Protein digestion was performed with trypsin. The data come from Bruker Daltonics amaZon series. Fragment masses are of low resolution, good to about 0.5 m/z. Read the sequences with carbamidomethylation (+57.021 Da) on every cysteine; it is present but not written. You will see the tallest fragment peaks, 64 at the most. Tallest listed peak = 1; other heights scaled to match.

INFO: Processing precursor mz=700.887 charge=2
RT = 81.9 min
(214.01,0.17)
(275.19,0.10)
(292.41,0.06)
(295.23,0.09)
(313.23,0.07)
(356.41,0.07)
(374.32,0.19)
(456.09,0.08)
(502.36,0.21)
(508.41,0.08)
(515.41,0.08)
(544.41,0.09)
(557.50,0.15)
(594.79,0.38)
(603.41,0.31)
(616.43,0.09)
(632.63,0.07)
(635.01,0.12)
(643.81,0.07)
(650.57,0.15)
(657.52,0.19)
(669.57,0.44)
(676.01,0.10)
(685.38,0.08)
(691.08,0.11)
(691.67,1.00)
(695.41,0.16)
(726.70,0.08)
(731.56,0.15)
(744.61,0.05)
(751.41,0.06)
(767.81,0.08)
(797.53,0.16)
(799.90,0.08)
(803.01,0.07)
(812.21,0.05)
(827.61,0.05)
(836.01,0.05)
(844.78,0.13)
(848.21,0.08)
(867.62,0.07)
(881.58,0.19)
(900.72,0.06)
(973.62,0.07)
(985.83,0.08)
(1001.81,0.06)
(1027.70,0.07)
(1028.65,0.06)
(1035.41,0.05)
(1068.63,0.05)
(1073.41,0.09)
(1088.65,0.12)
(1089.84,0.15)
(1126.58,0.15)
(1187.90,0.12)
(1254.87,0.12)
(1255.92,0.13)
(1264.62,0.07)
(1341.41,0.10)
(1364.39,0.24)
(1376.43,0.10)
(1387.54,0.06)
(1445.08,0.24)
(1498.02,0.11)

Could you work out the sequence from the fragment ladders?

The uncharged mass of the precursor at m/z 700.887 (2+) is 1399.759 Da.

Beginning at water plus a proton (19.018), read the y ions from the C-terminus:
y2 275.19: +256.17 = a mass that would fit K/Q + K/Q
y3 374.32: +99.13 = V
y4 502.36: +128.04 = K/Q
y5 603.41: +101.05 = T
y6 731.56: +128.15 = K/Q
y7 844.78: +113.22 = L/I
y8 973.62: +128.84 = E
y9 1088.65: +115.03 = D
y10 1187.90: +99.25 = V
Taking the last y ion from MH+ leaves 212.87 = a mass that would fit G + R, or N + V

b ions, from the N-terminus, starting at a proton (1.007):
b2 214.01: +213.00 = a mass that would fit G + R, or N + V
b3 313.23: +99.22 = V
b5 557.50: +244.27 = a mass that would fit D + E, or F + P, or L/I + M, or M(+15.99) + P
b(n) 1027.70: +470.20 = residues not identified by this step
b(n) 1126.58: +98.88 = V
b(n) 1254.87: +128.29 = K/Q
End of the b ladder to MH+ - H2O: 127.89 = K/Q

Combined: <gap 213.00>VDEL(K/Q)T(K/Q)V(K/Q)(K/Q). These steps give only the mass of each gap. Any L could be I.

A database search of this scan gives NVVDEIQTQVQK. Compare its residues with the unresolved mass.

213.00 = NV (calculated 213.111)
Peptide mass: 1399.731 Da (calculated).

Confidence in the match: firm, 99%
Fragment matches: 214.01 [b2], 275.19 [y2], 295.23 [b3-H2O], 313.23 [b3], 356.41 [y3-H2O], 374.32 [y3], 502.36 [y4], 557.50 [b5], 594.79 [y10++], 603.41 [y5], 635.01 [y11-H2O++], 643.81 [y11++], 691.67 [precursor-H2O++], 731.56 [y6], 827.61 [y7-NH3], 844.78 [y7], 881.58 [b8-H2O], 973.62 [y8], 1027.70 [b9], 1028.65 [b9 13C], 1088.65 [y9], 1126.58 [b10], 1187.90 [y10], 1254.87 [b11]